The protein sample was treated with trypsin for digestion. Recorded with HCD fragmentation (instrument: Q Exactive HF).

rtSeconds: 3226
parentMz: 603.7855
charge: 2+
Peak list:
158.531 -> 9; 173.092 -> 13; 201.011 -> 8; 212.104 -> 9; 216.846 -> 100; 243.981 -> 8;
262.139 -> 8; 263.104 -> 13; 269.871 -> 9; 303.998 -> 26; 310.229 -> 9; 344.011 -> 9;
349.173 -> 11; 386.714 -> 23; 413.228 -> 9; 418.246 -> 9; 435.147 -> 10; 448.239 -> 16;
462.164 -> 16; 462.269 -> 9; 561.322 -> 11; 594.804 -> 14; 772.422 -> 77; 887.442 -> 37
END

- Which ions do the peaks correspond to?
  212.104 = int(PN); 262.139 = y2; 263.104 = int(FD); 349.173 = y3; 386.714 = y7 2+; 435.147 = b4; 448.239 = y4; 561.322 = y5; 772.422 = y7; 887.442 = y8

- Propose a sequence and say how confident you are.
  DGFDPNIVSDK
Confidence: 99%
Other possibilities: none